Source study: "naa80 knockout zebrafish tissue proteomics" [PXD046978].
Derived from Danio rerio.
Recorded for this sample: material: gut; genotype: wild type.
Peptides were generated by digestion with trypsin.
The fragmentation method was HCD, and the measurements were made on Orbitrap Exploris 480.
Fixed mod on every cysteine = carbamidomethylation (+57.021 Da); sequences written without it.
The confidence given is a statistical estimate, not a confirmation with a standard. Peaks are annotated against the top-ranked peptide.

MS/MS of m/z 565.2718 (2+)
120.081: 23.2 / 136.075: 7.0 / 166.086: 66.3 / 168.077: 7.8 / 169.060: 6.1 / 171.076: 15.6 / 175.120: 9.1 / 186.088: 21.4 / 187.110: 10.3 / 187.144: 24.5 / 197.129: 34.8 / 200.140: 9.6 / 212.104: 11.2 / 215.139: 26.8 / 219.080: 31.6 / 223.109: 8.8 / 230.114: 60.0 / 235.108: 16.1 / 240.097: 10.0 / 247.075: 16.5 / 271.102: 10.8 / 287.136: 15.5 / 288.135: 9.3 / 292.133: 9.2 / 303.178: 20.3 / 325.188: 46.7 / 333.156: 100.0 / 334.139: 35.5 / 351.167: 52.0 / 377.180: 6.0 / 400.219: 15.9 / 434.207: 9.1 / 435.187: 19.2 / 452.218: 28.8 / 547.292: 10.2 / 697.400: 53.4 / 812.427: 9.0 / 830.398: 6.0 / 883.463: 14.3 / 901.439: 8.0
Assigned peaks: 697.400 (y6); 219.080 (a2); 247.075 (b2); 883.463 (y8); 175.120 (y1); 812.427 (y7)
Top candidate: DMADPNTPIR
Probability correct: 75%
Other contenders: none close
Observed mass: 1128.529 Da